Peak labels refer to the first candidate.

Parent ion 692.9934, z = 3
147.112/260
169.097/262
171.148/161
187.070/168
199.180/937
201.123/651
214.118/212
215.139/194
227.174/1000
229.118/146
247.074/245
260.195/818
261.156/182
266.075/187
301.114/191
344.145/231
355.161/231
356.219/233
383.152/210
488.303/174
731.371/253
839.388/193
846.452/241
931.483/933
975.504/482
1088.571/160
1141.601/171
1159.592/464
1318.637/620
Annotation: 147.112 is y1, 260.195 is y2, 488.303 is y4, 846.452 is y7, 975.504 is y8, 1088.571 is y9, 1318.637 is y11, 839.388 is y14^2, 214.118 is b2, 383.152 is b4-NH3, 301.114 is int(NGE), 344.145 is int(DID)
Best match: VNGEMDIDDIEDDKLDLK
ID confidence: high
Not ruled out: -
Mods: none | Calculated mass: 2075.9569 Da | Error: +0.7 ppm | Matched intensity: 37% | Bonds covered: 9 of 17 | Source protein: Nuclear cap-binding protein complex subunit 1 (STO1, P34160) | Protein's organism: Saccharomyces cerevisiae | Measured neutral mass: 2075.958 Da | Order not shown by the fragments: V1-N2, G3-E4, M5-I7, D12-K14, L15-D16

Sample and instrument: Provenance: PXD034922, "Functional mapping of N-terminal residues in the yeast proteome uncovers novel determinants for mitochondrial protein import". Organism(s): Saccharomyces cerevisiae. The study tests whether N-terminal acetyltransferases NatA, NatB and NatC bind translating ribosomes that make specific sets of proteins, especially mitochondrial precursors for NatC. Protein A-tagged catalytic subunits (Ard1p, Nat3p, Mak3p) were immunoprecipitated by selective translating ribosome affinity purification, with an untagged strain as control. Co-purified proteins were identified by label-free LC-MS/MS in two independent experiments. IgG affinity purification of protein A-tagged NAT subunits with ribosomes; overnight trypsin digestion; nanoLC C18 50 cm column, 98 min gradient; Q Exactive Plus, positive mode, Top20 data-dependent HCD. Experimental condition: strain: BY4741; material: cells; genotype: ARD1-protein A tagged; treatment: bait Ard1p (NatA); extract: IgG affinity purification of translating ribosomes (sel-TRAP). Digestion enzyme: trypsin. Method used for fragmentation: HCD.